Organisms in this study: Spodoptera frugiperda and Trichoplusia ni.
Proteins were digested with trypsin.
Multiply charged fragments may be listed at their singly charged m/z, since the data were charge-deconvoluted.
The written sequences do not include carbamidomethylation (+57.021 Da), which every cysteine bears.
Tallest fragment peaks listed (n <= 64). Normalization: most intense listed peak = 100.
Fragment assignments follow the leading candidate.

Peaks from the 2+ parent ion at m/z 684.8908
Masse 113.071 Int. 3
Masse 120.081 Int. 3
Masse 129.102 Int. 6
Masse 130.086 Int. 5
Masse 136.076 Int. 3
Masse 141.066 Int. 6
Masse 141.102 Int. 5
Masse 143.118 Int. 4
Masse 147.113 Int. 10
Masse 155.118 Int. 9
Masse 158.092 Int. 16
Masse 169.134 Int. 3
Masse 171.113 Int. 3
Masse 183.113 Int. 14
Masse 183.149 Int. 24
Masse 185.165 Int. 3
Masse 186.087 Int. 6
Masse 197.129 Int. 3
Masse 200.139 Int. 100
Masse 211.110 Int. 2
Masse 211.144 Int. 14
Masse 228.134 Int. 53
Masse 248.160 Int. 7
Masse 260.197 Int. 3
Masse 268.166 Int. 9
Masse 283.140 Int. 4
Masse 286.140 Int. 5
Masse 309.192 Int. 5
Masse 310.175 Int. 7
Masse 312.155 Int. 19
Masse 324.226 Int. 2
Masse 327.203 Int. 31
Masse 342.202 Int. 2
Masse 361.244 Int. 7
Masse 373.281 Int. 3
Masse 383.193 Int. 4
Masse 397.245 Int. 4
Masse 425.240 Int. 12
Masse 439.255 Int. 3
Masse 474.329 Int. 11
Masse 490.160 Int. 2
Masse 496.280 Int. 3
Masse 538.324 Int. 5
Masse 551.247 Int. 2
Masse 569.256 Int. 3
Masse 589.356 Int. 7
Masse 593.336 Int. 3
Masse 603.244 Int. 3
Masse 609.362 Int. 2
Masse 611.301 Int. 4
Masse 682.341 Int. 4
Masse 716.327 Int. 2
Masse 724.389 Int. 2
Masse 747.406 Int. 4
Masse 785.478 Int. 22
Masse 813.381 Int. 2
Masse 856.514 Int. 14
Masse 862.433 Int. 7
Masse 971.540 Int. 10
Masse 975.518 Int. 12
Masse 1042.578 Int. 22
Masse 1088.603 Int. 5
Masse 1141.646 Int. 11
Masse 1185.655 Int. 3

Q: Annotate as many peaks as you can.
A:
147.113	y1 +K
248.160	y2 +T
361.244	y3 +L
474.329	y4 +L
589.356	y5 +D
785.478	y7 +PV
856.514	y8 +A
971.540	y9 +D
1042.578	y10 +A
1141.646	y11 +V
228.134	b2 +NL
327.203	b3 +V
129.102	y1-H2O
130.086	y1-NH3
211.110	b2-NH3
309.192	b3-H2O
310.175	b3-NH3
200.139	a2
143.118	internal VA-CO
169.134	internal PV-CO
171.113	internal VA
197.129	internal PV
268.166	internal APV
286.140	internal VAD
312.155	internal PVD
342.202	internal DLL
383.193	internal DAPV
425.240	internal PVDL
538.324	internal PVDLL

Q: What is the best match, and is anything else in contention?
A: NLVADAPVDLLTK - very high

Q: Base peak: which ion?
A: It is a2 at m/z 200.139: the first 2 residues (NL), charge 1+, minus CO.

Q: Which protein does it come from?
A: F-actin monooxygenase (LOC118265761, A0A9R0CZD5, Spodoptera frugiperda), residues 1610 to 1622; it is shared, with other genes numbering 1.

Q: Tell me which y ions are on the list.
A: y1, y2, y3, y4, y5, y7, y8, y9, y10 and y11.

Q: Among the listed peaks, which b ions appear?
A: b2 and b3.